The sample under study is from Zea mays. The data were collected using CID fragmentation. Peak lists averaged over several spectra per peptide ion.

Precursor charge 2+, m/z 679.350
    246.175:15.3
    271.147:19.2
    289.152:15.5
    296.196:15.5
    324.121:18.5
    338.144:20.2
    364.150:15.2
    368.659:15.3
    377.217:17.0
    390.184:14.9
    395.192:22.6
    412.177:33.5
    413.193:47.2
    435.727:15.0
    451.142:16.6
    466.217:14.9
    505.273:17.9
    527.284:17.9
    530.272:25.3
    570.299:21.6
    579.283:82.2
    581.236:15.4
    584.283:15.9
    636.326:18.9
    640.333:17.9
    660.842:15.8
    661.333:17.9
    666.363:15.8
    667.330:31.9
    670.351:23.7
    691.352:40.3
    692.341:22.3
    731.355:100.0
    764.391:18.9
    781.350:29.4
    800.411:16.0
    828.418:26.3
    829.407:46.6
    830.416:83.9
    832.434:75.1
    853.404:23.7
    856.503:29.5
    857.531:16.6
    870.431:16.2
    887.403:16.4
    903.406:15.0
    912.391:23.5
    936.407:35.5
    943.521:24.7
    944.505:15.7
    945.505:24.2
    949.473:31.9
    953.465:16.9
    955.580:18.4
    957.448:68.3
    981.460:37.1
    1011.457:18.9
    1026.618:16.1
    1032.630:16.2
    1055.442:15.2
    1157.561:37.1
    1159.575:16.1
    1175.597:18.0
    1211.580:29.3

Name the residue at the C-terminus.
Lysine, written K.

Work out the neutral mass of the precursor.
1356.685 Da, where the mass equals 2 times (m/z − 1.00728).

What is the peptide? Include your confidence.
- SLSLEHWQMVK - confident

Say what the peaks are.
246.175 y2; 377.217 y3; 505.273 y4; 530.272 b5; 579.283 y9^2+; 581.236 EHWQ internal; 667.330 b6; 691.352 y5; 828.418 y6; 853.404 b7; 953.465 a8; 957.448 y7; 981.460 b8; 1157.561 y9; 1211.580 b10

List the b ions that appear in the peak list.
b5, b6, b7, b8 and b10.

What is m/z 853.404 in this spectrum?
What appears at m/z 853.404 is b7, namely the first 7 residues (SLSLEHW), charge 1+.